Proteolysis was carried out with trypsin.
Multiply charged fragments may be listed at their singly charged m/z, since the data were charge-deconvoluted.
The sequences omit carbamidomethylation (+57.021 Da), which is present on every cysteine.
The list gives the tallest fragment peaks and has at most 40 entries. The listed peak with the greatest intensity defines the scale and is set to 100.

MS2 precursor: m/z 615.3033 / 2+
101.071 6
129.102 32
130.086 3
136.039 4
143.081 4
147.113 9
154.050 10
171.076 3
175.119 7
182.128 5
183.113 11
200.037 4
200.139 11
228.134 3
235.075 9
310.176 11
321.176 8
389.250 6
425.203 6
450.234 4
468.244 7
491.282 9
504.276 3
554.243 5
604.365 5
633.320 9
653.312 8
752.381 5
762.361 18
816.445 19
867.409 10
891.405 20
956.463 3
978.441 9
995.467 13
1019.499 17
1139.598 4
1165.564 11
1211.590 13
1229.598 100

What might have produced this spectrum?
[Gln->pyro-Glu]-QVKEEEDITR, 99%

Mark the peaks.
mz,ion
175.119,y1 +R
389.250,y3 +IT
504.276,y4 +D
633.320,y5 +E
762.361,y6 +E
891.405,y7 +E
1019.499,y8 +K
468.244,b4
450.234,b4-H2O
183.113,a2
1229.598,precursor
101.071,Q immonium

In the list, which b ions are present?
b4.

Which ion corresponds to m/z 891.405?
Ion: y7. m/z: 891.405. Corresponds to the last 7 residues (EEEDITR), charge 1+.

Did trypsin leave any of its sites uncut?
The count is 1, after K3.

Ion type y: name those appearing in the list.
y1, y3, y4, y5, y6, y7 and y8.